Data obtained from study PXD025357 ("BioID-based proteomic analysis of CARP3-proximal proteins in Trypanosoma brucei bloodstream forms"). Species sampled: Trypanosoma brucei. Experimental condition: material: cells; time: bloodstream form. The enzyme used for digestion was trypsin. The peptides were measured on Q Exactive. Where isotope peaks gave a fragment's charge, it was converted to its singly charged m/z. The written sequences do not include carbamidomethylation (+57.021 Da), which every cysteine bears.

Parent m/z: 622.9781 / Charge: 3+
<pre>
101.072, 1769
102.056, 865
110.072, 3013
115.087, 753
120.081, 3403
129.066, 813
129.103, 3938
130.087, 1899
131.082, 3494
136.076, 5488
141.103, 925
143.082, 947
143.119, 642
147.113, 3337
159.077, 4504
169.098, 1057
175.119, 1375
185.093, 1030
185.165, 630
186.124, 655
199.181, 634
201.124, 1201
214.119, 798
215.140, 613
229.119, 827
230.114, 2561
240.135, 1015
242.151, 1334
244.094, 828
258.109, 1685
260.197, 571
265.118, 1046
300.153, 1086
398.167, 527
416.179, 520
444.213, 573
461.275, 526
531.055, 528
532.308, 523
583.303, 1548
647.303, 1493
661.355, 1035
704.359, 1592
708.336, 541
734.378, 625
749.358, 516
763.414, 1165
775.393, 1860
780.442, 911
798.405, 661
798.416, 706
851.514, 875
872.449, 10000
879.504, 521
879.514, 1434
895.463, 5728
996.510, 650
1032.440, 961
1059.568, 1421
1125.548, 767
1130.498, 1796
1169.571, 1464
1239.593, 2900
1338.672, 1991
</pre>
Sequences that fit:
- SAAADIVNETPHAEGTGVK [very high]
Mods: none
Chemical formula: C78H127N23O30
Precursor mass error: +0.3 ppm
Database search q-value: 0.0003
Species: Trypanosoma brucei
Precursor neutral mass: 1865.912 Da
Fragment assignments: 102.056 imm(E); 110.072 imm(H); 129.103 y1-H2O; 130.087 y1-NH3; 131.082 a2; 147.113 y1; 159.077 b2; 214.119 internal AAA; 230.114 b3; 258.109 internal AAD; 300.153 internal ADI; 398.167 b5-H2O; 416.179 b5; 444.213 internal VNET; 461.275 y5; 661.355 y7; 775.393 y15-NH3(2+); 798.416 y8; 895.463 y9; 996.510 y10; 1125.548 y11; 1239.593 y12; 1338.672 y13